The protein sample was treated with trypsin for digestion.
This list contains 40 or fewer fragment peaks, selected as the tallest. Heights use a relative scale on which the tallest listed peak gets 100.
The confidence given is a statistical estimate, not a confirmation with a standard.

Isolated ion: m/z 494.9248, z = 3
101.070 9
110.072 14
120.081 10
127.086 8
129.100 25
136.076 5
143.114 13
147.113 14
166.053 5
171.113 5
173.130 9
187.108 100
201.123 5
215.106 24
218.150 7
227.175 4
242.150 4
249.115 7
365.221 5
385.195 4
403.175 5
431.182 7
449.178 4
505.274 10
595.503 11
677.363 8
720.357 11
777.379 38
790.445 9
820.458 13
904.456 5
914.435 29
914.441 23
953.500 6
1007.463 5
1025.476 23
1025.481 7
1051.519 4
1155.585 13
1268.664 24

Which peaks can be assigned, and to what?
y1 (147.113) | y2 (218.150) | y3 (365.221) | y6 (720.357) | y7 (777.379) | y8 (914.435) | y10 (1155.585) | y11 (1268.664) | b2 (215.106) | y2-17 (201.123) | y9-17 (1025.476) | a2 (187.108) | int LL (227.175) | int LQ (242.150) | immonium Q (101.070) | immonium H (110.072) | immonium F (120.081)

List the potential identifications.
{"DVLLQHGPEEFAK": "99%"}

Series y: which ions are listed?
y1, y2, y3, y6, y7, y8, y10 and y11.